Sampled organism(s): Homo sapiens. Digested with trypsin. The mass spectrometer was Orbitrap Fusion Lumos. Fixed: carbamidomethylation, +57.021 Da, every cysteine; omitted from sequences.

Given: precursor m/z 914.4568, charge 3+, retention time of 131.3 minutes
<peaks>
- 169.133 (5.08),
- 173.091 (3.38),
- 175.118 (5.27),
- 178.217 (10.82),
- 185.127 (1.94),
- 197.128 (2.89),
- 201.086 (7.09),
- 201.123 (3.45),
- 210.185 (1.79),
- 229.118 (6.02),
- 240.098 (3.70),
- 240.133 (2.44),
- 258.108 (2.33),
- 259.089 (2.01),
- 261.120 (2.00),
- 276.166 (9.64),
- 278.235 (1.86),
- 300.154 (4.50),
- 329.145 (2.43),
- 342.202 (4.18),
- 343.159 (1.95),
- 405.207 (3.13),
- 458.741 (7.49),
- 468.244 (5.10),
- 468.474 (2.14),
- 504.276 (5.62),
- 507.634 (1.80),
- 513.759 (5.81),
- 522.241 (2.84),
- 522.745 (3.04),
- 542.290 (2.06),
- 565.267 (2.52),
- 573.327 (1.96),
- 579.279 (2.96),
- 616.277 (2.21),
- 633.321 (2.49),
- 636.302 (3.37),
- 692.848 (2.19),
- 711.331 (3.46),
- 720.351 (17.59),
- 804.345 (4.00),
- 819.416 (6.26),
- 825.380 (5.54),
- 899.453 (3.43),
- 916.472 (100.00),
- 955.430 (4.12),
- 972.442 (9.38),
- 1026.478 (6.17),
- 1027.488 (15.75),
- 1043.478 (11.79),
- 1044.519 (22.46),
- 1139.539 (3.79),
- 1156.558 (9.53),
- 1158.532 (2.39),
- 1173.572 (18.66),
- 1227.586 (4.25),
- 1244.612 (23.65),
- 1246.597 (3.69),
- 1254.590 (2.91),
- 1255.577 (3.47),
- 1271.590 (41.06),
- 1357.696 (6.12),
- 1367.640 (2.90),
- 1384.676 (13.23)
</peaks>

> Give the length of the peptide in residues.
24 residues.

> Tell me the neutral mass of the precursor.
The value is 2740.349 Da, the product of (m/z − 1.00728) and 3.

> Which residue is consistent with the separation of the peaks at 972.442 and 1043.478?
Gap of 71.036 observed, consistent with residue mass 71.037 for alanine (A).

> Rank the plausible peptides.
[-17.0265]-QKEVNENFAIDLIAEQPVSEVETR - high

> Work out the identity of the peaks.
169.133  int(PV-CO)
173.091  int(AE-CO)
175.118  y1
185.127  int(AI)
197.128  int(PV)
201.086  int(AE)
201.123  int(EV-CO)
229.118  int(EV)
240.098  int(EQ-H2O)
240.133  b2
258.108  int(EQ)
276.166  y2
300.154  int(AID)
329.145  int(AEQ)
342.202  int(IDL)
343.159  int(EVN)
405.207  y3
458.741  y8(2+)
468.244  b4
504.276  y4
513.759  y9-H2O(2+)
522.241  b9(2+)
522.745  b9(2+) iso1
565.267  b5-NH3
633.321  y5
636.302  b11(2+)
692.848  b12(2+)
711.331  b6
720.351  y6
819.416  y7
825.380  b7
899.453  y8-NH3
916.472  y8
972.442  b8
1043.478  b9
1044.519  y9
1139.539  b10-NH3
1156.558  b10
1173.572  y10
1227.586  y11-NH3
1244.612  y11
1271.590  b11
1357.696  y12
1367.640  b12-NH3
1384.676  b12

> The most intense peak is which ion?
The peak at m/z 916.472 comes from y8, that is, the last 8 residues (PVSEVETR), charge 1+.

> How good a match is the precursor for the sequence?
Expected m/z 914.4591; deviation -2.5 ppm.

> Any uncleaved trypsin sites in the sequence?
Number missed: 1, directly after K2.

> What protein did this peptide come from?
NADH dehydrogenase [ubiquinone] iron-sulfur protein 6, mitochondrial (NDUFS6, O75380), residues 60 to 83.